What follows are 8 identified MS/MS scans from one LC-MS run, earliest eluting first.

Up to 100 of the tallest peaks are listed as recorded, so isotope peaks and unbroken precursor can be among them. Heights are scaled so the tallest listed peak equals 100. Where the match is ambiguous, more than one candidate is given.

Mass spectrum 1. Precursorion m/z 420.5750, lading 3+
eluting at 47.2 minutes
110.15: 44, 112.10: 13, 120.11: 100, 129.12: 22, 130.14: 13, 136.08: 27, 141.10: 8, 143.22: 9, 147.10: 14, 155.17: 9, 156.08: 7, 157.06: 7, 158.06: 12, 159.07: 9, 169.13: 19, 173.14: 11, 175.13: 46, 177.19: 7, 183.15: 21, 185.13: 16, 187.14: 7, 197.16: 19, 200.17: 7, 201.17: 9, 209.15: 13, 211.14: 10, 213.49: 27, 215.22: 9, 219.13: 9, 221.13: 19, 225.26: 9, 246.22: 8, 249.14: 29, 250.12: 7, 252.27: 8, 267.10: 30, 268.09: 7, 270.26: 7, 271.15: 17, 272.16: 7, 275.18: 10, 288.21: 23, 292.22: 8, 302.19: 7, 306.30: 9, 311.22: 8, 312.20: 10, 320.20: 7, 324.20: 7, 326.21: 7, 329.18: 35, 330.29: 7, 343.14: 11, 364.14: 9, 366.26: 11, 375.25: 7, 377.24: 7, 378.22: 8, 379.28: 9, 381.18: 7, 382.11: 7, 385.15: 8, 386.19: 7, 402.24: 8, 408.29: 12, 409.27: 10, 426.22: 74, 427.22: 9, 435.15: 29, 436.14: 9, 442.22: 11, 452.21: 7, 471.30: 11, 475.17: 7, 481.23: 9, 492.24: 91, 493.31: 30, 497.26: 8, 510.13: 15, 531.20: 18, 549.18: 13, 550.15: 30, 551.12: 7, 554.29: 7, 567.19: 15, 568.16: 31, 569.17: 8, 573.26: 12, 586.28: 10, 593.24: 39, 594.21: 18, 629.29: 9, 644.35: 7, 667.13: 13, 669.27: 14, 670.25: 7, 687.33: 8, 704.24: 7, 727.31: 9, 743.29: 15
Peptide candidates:
1. KATLTATFPPGR (confidence 0.99)
Elemental formula: C57H94N16O16
Share of listed intensity explained: 21%
Observed mass: 1258.703 Da
Annotated peaks: 175.13 -> y1, 329.18 -> y3, 426.22 -> y4, 573.26 -> y5, 200.17 -> b2, 586.28 -> b6, 687.33 -> b7, 157.06 -> y1-H2O, 497.26 -> b5-H2O, 120.11 -> immonium F, 427.22 -> y4 isotope

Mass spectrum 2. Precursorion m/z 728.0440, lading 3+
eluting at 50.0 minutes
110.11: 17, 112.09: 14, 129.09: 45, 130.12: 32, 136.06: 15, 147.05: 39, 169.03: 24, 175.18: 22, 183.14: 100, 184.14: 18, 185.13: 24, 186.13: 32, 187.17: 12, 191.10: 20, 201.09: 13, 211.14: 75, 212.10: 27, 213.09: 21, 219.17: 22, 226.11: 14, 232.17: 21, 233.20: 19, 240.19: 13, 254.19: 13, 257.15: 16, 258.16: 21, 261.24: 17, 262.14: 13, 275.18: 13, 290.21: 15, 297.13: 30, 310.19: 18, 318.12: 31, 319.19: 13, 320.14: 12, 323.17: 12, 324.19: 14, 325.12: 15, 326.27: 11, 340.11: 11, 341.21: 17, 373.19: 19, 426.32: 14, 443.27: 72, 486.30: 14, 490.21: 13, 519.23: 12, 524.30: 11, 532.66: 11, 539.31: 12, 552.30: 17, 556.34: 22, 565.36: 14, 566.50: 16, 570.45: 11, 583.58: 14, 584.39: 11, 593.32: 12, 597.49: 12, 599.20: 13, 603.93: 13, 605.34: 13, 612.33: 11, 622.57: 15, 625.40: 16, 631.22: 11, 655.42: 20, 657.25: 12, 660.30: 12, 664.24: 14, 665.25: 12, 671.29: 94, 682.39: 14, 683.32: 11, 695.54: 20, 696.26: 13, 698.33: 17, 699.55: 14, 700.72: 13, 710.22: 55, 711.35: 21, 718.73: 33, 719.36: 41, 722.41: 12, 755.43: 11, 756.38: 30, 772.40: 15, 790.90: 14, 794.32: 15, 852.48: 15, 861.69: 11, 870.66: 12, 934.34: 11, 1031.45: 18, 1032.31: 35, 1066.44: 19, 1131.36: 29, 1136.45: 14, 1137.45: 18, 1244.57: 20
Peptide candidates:
1. GQTQHLEKDEM(+15.99)LTVLPAQK (confidence 0.99)
Elemental formula: C93H156N26O32S
Share of listed intensity explained: 22%
Observed mass: 2181.110 Da
Annotated peaks: 147.05 -> y1, 275.18 -> y2, 443.27 -> y4, 556.34 -> y5, 655.42 -> y6, 756.38 -> y7, 186.13 -> b2, 552.30 -> b5, 794.32 -> b7, 519.23 -> b9++, 657.25 -> b11++, 870.66 -> b15++, 129.09 -> y1-H2O, 257.15 -> y2-H2O, 258.16 -> y2-NH3, 539.31 -> y5-NH3, 852.48 -> y8-NH3, 169.03 -> b2-NH3, 110.11 -> immonium H

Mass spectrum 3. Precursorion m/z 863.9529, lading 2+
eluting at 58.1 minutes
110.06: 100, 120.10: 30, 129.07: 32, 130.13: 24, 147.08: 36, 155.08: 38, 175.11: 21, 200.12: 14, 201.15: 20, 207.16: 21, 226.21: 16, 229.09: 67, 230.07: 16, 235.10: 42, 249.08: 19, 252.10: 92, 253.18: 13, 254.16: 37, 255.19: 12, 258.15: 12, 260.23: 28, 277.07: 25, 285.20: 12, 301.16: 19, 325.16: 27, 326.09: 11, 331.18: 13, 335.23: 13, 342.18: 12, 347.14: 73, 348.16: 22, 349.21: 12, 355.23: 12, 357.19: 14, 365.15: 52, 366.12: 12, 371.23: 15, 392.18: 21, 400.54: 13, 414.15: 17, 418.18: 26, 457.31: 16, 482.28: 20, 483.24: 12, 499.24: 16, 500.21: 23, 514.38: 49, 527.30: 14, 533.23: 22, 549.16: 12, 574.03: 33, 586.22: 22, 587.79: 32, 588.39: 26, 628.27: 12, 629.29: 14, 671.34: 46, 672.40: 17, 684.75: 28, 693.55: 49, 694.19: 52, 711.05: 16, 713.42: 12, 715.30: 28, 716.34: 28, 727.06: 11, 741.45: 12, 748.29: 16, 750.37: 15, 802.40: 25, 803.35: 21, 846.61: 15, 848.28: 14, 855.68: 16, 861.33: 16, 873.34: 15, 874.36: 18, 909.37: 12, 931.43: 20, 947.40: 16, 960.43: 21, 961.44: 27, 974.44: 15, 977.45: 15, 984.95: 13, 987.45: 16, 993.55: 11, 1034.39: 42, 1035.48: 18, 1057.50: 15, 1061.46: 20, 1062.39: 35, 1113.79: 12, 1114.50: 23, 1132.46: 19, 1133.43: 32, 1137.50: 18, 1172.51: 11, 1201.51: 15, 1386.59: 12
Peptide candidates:
1. VEIPGVATSASPSAEVGR (confidence 0.90)
Elemental formula: C73H123N21O27
Share of listed intensity explained: 14%
Observed mass: 1725.891 Da
Annotated peaks: 175.11 -> y1, 331.18 -> y3, 715.30 -> y7, 802.40 -> y8, 873.34 -> y9, 960.43 -> y10, 1061.46 -> y11, 1132.46 -> y12, 693.55 -> y15++, 229.09 -> b2, 342.18 -> b3, 1114.50 -> y12-H2O, 201.15 -> a2

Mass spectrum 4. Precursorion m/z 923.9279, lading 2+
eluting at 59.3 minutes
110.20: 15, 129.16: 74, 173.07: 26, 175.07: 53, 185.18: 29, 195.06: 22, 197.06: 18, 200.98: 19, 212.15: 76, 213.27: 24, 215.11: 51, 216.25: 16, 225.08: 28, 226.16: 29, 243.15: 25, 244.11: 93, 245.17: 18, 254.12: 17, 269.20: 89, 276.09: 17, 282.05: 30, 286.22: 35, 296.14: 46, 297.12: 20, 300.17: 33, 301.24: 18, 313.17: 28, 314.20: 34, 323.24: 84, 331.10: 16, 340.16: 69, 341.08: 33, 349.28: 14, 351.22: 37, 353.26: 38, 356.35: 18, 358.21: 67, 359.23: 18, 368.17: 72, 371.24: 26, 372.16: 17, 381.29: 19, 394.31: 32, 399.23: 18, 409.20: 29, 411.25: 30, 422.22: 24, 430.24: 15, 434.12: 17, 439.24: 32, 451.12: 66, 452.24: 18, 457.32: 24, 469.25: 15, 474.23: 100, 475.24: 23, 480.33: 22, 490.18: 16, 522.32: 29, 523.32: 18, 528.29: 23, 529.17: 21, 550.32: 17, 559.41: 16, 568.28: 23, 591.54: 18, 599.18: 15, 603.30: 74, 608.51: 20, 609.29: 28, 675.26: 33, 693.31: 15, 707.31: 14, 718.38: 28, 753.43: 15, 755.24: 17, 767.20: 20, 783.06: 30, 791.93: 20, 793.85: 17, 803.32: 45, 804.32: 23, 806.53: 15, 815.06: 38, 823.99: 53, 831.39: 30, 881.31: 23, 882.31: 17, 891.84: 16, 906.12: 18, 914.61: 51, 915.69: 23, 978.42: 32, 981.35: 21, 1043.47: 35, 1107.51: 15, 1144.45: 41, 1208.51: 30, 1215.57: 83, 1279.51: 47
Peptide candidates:
1. EAPNGVATEM(+15.99)LDEGLER (confidence 0.99)
Elemental formula: C75H123N21O31S
Share of listed intensity explained: 23%
Observed mass: 1845.841 Da
Annotated peaks: 175.07 -> y1, 474.23 -> y4, 603.30 -> y5, 718.38 -> y6, 831.39 -> y7, 978.42 -> y8, 1107.51 -> y9, 1208.51 -> y10, 1279.51 -> y11, 823.99 -> y15++, 200.98 -> b2, 469.25 -> b5, 568.28 -> b6, 399.23 -> y3-H2O, 451.12 -> b5-H2O, 550.32 -> b6-H2O, 173.07 -> a2, 914.61 -> p-H2O++, 475.24 -> y4 isotope

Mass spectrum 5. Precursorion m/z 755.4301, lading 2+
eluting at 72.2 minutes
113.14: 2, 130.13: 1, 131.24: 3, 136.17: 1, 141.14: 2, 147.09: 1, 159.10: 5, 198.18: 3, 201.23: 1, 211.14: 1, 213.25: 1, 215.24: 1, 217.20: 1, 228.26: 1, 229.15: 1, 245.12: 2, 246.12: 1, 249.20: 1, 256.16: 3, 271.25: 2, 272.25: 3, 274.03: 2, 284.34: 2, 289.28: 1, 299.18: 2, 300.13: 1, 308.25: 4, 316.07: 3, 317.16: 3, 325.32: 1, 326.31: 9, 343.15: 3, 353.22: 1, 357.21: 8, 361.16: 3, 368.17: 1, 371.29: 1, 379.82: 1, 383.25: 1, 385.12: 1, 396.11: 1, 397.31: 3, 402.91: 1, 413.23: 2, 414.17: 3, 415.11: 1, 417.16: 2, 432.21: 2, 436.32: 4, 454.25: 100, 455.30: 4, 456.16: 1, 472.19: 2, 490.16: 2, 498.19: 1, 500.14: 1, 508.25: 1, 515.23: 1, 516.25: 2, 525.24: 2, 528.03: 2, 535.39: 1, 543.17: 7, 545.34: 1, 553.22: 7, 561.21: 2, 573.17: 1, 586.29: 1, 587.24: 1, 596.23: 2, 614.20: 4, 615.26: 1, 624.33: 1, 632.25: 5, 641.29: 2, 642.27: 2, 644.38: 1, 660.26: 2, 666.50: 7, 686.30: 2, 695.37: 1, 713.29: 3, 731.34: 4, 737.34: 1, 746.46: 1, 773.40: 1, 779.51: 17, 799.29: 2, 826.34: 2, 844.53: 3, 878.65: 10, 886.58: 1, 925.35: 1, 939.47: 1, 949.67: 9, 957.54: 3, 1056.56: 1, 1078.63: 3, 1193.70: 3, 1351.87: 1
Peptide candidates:
1. ASGTDEAVILVPPIK (confidence 0.99)
Elemental formula: C68H116N16O22
Share of listed intensity explained: 63%
Observed mass: 1508.846 Da
Annotated peaks: 357.21 -> y3, 454.25 -> y4, 666.50 -> y6, 779.51 -> y7, 878.65 -> y8, 949.67 -> y9, 1078.63 -> y10, 1193.70 -> y11, 159.10 -> b2, 317.16 -> b4, 432.21 -> b5, 561.21 -> b6, 632.25 -> b7, 731.34 -> b8, 844.53 -> b9, 957.54 -> b10, 436.32 -> y4-H2O, 141.14 -> b2-H2O, 198.18 -> b3-H2O, 414.17 -> b5-H2O, 543.17 -> b6-H2O, 614.20 -> b7-H2O, 713.29 -> b8-H2O, 455.30 -> y4 isotope, 615.26 -> b7-H2O isotope

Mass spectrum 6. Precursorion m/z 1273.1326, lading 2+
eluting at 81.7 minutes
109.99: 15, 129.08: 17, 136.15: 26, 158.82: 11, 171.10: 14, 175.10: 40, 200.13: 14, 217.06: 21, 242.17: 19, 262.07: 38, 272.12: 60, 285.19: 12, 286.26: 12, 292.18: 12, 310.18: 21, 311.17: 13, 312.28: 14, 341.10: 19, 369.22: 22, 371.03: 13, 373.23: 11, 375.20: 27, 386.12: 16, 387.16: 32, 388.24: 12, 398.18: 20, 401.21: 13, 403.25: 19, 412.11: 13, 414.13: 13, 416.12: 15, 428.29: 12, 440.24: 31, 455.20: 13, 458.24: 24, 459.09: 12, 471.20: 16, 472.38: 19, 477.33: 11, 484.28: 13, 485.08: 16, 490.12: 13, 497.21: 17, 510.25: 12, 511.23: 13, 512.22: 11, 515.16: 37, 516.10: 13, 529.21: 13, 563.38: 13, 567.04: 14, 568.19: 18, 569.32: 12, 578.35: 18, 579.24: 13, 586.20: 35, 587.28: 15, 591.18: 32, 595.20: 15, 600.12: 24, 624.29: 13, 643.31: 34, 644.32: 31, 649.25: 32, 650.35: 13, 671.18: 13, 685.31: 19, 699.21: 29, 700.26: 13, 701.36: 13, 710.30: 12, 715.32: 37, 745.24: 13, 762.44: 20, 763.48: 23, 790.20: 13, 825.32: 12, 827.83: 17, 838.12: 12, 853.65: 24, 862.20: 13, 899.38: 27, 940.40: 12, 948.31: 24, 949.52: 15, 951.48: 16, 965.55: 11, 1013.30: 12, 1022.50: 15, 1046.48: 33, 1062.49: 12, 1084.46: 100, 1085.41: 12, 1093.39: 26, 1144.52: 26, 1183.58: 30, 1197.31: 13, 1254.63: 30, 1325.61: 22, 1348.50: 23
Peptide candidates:
1. AVDTAQIYDNEAAVGQAIAESGVPR (confidence 0.99)
Elemental formula: C108H173N31O40
Share of listed intensity explained: 37%
Observed mass: 2544.251 Da
Annotated peaks: 175.10 -> y1, 272.12 -> y2, 428.29 -> y4, 515.16 -> y5, 644.32 -> y6, 715.32 -> y7, 899.38 -> y9, 1084.46 -> y11, 1183.58 -> y12, 1254.63 -> y13, 1325.61 -> y14, 171.10 -> b2, 387.16 -> b4, 458.24 -> b5, 586.20 -> b6, 699.21 -> b7, 497.21 -> y5-H2O, 369.22 -> b4-H2O, 440.24 -> b5-H2O, 568.19 -> b6-H2O, 136.15 -> immonium Y, 388.24 -> b4 isotope, 516.10 -> y5 isotope, 587.28 -> b6 isotope, 700.26 -> b7 isotope, 1085.41 -> y11 isotope

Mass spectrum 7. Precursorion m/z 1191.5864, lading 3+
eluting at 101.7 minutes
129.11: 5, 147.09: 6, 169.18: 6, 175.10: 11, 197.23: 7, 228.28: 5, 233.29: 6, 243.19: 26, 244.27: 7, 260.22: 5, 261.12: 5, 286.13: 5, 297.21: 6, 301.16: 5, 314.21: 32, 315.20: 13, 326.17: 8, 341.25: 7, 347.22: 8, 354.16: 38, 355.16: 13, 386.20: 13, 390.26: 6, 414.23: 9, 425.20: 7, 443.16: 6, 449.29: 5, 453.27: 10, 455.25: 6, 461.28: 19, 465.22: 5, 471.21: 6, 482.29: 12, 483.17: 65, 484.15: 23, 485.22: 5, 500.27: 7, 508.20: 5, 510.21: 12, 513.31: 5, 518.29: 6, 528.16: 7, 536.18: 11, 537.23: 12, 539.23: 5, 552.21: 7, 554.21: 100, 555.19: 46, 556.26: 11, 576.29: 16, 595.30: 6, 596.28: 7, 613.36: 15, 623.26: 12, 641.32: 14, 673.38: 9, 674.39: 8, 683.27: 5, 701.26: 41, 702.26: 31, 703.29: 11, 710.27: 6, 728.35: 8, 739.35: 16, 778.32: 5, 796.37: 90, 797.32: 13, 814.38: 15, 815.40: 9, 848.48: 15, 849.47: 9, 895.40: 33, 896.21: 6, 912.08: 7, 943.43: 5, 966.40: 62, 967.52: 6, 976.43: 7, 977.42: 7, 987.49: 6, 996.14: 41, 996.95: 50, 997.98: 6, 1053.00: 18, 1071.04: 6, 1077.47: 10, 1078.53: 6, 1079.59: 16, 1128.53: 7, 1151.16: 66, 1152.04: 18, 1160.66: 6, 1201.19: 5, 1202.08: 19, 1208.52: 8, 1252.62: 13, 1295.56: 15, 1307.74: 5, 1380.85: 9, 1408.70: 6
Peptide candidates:
1. (-17.03)-QELEAFIEQTTPVLPASEEERDTQPTLSFQR (confidence 0.99)
Elemental formula: C156H242N40O56
Share of listed intensity explained: 43%
Observed mass: 3571.737 Da
Annotated peaks: 175.10 -> y1, 537.23 -> y4, 848.48 -> y7, 976.43 -> y8, 1077.47 -> y9, 539.23 -> y9++, 739.35 -> y12++, 912.08 -> y15++, 996.14 -> y17++, 1053.00 -> y18++, 1201.19 -> y21++, 354.16 -> b3, 483.17 -> b4, 554.21 -> b5, 701.26 -> b6, 814.38 -> b7, 943.43 -> b8, 286.13 -> y2-NH3, 465.22 -> b4-H2O, 536.18 -> b5-H2O, 683.27 -> b6-H2O, 796.37 -> b7-H2O, 326.17 -> a3, 355.16 -> b3 isotope, 484.15 -> b4 isotope, 555.19 -> b5 isotope, 815.40 -> b7 isotope, 849.47 -> y7 isotope, 1078.53 -> y9 isotope

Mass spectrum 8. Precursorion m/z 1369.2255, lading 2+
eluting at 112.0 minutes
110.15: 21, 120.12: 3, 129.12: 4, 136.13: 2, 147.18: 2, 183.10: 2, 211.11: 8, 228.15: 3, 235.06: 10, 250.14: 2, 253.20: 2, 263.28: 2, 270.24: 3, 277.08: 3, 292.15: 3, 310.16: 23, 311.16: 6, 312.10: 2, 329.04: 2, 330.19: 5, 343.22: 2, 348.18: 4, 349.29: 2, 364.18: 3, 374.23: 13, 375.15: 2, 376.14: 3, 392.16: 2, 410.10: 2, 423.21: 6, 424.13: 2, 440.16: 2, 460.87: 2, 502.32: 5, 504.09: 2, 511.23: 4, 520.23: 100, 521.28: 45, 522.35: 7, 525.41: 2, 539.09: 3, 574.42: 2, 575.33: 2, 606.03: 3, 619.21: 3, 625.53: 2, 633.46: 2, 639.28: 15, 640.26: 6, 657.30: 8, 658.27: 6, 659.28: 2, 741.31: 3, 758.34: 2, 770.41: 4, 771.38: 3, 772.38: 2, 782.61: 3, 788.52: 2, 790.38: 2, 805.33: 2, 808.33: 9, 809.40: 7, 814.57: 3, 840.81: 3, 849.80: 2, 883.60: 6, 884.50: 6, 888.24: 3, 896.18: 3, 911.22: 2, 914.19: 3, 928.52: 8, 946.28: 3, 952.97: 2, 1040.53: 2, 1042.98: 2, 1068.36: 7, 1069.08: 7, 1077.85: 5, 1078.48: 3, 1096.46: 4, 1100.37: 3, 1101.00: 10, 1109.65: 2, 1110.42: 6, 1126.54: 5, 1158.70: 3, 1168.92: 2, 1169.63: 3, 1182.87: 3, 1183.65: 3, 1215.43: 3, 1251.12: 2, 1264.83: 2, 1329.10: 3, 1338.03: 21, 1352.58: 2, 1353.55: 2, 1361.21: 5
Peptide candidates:
1. EFFDLRPYGLIQM(+15.99)LDLLHPIYK (confidence 0.99)
Elemental formula: C131H197N29O33S
Share of listed intensity explained: 50%
Observed mass: 2736.436 Da
Annotated peaks: 310.16 -> y2, 423.21 -> y3, 520.23 -> y4, 657.30 -> y5, 770.41 -> y6, 883.60 -> y7, 277.08 -> b2, 539.09 -> b4, 808.33 -> b6, 1068.36 -> b8, 129.12 -> y1-H2O, 292.15 -> y2-H2O, 502.32 -> y4-H2O, 639.28 -> y5-H2O, 790.38 -> b6-H2O, 511.23 -> a4, 1040.53 -> a8, 1101.00 -> b18-NH3++ or b18-H2O++, 110.15 -> immonium H, 120.12 -> immonium F, 136.13 -> immonium Y, 521.28 -> y4 isotope

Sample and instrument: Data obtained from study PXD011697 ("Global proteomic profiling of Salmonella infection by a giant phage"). Derived from Salmonella phage SPN3US. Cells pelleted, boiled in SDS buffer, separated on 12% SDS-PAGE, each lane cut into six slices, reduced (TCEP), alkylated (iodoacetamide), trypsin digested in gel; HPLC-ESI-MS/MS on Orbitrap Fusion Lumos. Sample details: material: cells; medium: M9CA medium with glucose. The protease used was trypsin. MS used: Orbitrap Fusion Lumos. Fragments were measured at unit resolution, so match them within 0.5 m/z.